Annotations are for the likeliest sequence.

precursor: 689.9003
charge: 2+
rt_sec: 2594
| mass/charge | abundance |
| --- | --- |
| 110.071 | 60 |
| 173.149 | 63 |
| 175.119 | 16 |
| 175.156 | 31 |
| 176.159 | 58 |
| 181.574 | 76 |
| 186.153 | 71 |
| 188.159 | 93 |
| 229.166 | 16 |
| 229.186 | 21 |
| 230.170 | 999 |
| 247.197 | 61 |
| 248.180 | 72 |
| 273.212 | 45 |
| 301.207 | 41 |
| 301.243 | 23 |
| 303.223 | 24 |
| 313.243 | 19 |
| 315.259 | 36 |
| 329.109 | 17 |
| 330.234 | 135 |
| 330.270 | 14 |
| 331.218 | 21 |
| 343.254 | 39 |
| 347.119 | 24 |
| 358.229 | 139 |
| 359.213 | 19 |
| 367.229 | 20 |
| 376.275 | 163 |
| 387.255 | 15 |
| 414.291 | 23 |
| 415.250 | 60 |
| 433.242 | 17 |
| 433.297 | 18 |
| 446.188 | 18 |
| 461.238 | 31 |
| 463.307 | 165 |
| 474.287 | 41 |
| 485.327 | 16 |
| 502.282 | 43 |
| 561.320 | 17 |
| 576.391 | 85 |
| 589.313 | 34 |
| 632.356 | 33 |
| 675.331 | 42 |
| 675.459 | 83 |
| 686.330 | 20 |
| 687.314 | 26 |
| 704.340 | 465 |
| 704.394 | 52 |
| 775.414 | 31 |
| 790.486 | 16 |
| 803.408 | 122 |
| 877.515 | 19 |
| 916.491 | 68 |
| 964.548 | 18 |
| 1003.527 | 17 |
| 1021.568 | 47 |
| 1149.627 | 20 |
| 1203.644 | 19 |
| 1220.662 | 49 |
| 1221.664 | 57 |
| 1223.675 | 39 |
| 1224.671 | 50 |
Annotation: y1 +K(tmt) 376.275, y2 +S 463.307, y3 +I 576.391, y4 +V 675.459, y5 +D 790.486, y6 +S 877.515, y7 +S 964.548, y8 +G 1021.568, b1 +(tmt)-Q 358.229, b2 +G 415.250, b3 +S 502.282, b4 +S 589.313, b5 +D 704.340, b6 +V 803.408, b7 +I 916.491, b8 +S 1003.527, b5-H2O 686.330, b5-NH3 687.314, a1 330.234, a2 387.255, a3 474.287, a4 561.320, a6 775.414, internal-GSSD 347.119, whole tag 230.170
First choice: (tmt)-QGSSDVISK(tmt) (confidence 99%)
Mods: a TMT 6/10/11-plex tag on the N-terminus and a TMT 6/10/11-plex tag on K9; Chemical formula: C53[13C]8H105N13[15N]2O20; Monoisotopic mass: 1377.7869 Da; Precursor mass error: -0.6 ppm; Explained intensity: 66%; Species: Mus musculus; Measured neutral mass: 1377.786 Da

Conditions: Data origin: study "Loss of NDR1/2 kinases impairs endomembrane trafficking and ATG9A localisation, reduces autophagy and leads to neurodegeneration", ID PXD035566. The sample was obtained from Mus musculus. Sample details: strain: C57BL/6J background; material: hippocampus; time: postnatal day 20; extract: total proteome (phospho-enrichment flow-through), high-pH reversed-phase fraction; tmt mix: 5 control and 5 Ndr1/2 double knockout hippocampi; fraction: high-pH fraction 4. Cleavage enzyme: trypsin. Mass spectrometer: Orbitrap Eclipse. Fragmentation method: HCD.